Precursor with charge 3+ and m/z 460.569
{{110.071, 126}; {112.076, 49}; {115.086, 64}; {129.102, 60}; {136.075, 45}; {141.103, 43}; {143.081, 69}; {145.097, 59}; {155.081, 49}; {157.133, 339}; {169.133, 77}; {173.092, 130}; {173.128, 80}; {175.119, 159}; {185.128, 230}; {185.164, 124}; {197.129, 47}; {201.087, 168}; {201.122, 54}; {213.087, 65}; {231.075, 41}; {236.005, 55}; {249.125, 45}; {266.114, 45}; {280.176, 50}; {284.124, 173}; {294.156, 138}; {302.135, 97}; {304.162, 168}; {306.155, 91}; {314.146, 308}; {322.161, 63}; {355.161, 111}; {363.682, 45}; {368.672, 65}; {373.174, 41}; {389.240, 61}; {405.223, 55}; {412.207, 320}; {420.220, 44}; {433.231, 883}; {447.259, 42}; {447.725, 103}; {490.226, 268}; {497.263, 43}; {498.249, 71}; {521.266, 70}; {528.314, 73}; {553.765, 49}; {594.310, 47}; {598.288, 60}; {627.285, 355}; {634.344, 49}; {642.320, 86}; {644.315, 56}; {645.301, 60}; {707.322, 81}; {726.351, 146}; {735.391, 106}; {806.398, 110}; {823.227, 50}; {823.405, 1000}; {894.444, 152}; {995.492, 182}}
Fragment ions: 823.41: y7, 627.29: y5, 157.13: a2, 412.21: y7++, 314.15: y5++, 490.23: y4, 185.13: b2, 995.49: y9, 284.12: internal AET-H2O, 201.09: internal AE, 304.16: y2, 175.12: y1, 894.44: y8, 726.35: y6, 294.16: internal VHG, 173.09: internal TA, 110.07: immonium H, 447.73: y8++, 302.14: internal AET, 169.13: internal PV-CO, 498.25: y9++, 143.08: internal AA, 115.09: internal AA-CO, 598.29: y11++, 145.10: internal TA-CO, 405.22: internal APVH, 155.08: internal TA-H2O, 553.77: y10-H2O++, 197.13: internal PV, 363.68: y6++, 373.17: internal AAET
Possible identities:
1. IAAETAPVHGEER (99%)
Formula: C58H94N18O21; Share of listed intensity explained: 64%; Bond coverage: 9 of 12; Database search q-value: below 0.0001; From protein: Putative S-adenosyl-L-methionine-dependent methyltransferase Rv0146 (Rv0146, P9WFJ3); Residues: 214-226; Observed mass: 1378.685 Da; Order not shown by the fragments: I1-A2, A3-E4, G10-E11

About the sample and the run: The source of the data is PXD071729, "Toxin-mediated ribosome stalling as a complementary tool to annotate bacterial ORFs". Sample species: Mycobacterium tuberculosis H37Rv. The sample was digested using trypsin. What were the spectra measured on? Orbitrap Eclipse.